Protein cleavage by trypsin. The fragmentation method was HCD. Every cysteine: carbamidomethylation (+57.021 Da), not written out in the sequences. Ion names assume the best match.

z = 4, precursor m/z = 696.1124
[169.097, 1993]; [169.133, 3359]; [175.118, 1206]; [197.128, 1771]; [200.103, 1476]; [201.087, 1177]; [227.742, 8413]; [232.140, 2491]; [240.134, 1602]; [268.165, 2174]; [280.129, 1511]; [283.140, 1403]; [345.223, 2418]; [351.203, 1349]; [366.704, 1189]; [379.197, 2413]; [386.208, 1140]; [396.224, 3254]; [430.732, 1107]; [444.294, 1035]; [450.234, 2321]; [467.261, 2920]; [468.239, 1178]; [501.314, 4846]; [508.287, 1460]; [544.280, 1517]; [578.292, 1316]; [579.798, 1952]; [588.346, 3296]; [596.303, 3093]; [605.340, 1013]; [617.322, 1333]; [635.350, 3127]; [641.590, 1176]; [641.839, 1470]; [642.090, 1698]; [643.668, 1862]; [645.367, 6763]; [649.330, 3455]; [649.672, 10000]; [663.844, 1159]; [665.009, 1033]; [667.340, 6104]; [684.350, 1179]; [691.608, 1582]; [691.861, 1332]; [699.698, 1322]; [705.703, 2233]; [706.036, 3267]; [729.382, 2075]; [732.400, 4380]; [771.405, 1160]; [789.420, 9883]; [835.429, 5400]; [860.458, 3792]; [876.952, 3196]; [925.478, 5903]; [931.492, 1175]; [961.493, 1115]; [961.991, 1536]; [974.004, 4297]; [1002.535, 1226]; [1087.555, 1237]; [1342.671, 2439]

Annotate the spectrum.
169.10 = internal-AP, 169.13 = internal-PV-CO, 175.12 = y1, 197.13 = internal-PV, 200.10 = internal-AQ, 201.09 = b2, 232.14 = y2, 240.13 = internal-APA, 268.17 = internal-APV, 280.13 = b3-H2O, 283.14 = internal-PGQ, 345.22 = y3, 366.70 = y8++, 379.20 = b4-H2O, 386.21 = y9-H2O++, 396.22 = internal-PVAQ, 430.73 = y10++, 444.29 = y4, 450.23 = b5-H2O, 467.26 = internal-PVAQA, 501.31 = y5, 508.29 = internal-PPGQK, 578.29 = b6-H2O, 588.35 = y6, 596.30 = b6, 605.34 = internal-PPPGQK, 617.32 = y21+++, 645.37 = y7, 649.33 = b7-H2O, 649.67 = y22+++, 667.34 = b7, 691.61 = precursor-H2O++++, 691.86 = precursor-NH3++++, 705.70 = y24+++, 706.04 = y24+++ isotope, 729.38 = y25+++, 732.40 = y8, 771.41 = y9-H2O, 789.42 = y9, 835.43 = b9, 860.46 = y10, 876.95 = y20++, 925.48 = y21++, 931.49 = y11, 961.49 = b21++, 961.99 = b21++ isotope, 974.00 = y22++, 1002.54 = y12, 1342.67 = y16

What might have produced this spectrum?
{"EAPVAQAPAPPPGQKPAGDAAAGSGSGVLGR": "99%"}

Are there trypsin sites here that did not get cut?
Missed sites: 0.

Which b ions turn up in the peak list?
b2, b6, b7, b9 and b21.

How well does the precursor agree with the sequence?
Error 0.0 ppm vs. calculated m/z 696.1124.